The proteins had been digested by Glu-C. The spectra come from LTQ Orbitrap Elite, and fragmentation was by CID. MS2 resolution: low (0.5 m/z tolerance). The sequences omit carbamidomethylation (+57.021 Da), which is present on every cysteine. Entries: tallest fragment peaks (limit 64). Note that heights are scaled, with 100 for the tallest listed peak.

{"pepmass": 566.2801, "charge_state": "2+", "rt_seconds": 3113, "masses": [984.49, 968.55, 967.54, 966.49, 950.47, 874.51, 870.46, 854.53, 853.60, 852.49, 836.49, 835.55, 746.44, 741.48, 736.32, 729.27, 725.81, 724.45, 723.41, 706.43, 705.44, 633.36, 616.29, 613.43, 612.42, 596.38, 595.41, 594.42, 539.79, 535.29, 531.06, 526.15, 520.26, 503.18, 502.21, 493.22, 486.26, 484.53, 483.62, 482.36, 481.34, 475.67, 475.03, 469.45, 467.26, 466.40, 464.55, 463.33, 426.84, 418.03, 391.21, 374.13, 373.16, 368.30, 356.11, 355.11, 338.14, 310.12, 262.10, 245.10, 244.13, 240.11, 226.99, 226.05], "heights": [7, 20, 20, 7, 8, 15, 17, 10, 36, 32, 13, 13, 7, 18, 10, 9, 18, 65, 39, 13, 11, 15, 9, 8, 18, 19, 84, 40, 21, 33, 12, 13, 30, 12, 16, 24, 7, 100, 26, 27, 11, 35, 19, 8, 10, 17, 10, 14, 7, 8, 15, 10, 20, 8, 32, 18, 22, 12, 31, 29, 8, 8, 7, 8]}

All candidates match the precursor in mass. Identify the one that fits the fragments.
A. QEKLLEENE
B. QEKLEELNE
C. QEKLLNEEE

A, QEKLLEENE.

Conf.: 99%
Marked peaks: 240.11 is b2-H2O, 244.13 is y2-H2O, 245.10 is y2-NH3, 262.10 is y2, 368.30 is b3-H2O, 373.16 is y3-H2O, 391.21 is y3, 481.34 is b4-H2O, 482.36 is b4-NH3, 502.21 is y4-H2O or y8++, 520.26 is y4, 594.42 is b5-H2O, 595.41 is b5-NH3, 596.38 is b5-NH3 13C, 612.42 is b5, 613.43 is b5 13C, 616.29 is y5-NH3, 633.36 is y5, 723.41 is b6-H2O, 724.45 is b6-NH3, 741.48 is b6, 746.44 is y6, 852.49 is b7-H2O, 870.46 is b7, 874.51 is y7, 966.49 is b8-H2O, 967.54 is b8-NH3, 984.49 is b8